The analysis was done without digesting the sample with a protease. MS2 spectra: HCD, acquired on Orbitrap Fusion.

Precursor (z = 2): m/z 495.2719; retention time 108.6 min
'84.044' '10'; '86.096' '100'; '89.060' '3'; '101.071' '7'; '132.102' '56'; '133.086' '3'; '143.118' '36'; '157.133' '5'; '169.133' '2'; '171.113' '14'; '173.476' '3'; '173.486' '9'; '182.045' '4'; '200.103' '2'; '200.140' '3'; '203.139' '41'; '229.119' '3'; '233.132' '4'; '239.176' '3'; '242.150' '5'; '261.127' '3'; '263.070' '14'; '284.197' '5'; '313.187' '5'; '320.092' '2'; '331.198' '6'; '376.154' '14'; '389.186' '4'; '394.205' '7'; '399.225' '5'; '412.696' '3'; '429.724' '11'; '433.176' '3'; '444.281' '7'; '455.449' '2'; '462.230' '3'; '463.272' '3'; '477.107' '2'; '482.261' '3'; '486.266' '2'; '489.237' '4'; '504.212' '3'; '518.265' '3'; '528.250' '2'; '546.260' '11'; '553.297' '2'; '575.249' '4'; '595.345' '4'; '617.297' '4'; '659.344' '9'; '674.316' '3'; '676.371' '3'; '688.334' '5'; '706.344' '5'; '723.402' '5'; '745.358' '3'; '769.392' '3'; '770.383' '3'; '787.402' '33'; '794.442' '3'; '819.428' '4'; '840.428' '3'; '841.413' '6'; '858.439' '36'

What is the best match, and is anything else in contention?
* GLLDM[Oxidation]LQAL	99%

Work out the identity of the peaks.
132.102,y1+
203.139,y2+
331.198,y3+
444.281,y4+
706.344,y6+
819.428,y7+
171.113,b2+
284.197,b3+
399.225,b4+
546.260,b5+
659.344,b6+
787.402,b7+
858.439,b8+
313.187,y3-H2O+
688.334,y6-H2O+
482.261,b5-CH4SO+
528.250,b5-H2O+
595.345,b6-CH4SO+
723.402,b7-CH4SO+
769.392,b7-H2O+
770.383,b7-NH3+
794.442,b8-CH4SO+
840.428,b8-H2O+
841.413,b8-NH3+
143.118,a2+
518.265,a5+
463.272,parent-CH4SO++
486.266,parent-H2O++
200.103,internal-QA
229.119,internal-LD
233.132,internal-M[Oxidation]L-CO
242.150,internal-LQ
261.127,internal-M[Oxidation]L
263.070,internal-DM[Oxidation]
376.154,internal-LDM[Oxidation]
389.186,internal-M[Oxidation]LQ
489.237,internal-LLDM[Oxidation]
504.212,internal-DM[Oxidation]LQ
84.044,imm(Q-NH3)
86.096,imm(L/I)
101.071,imm(Q)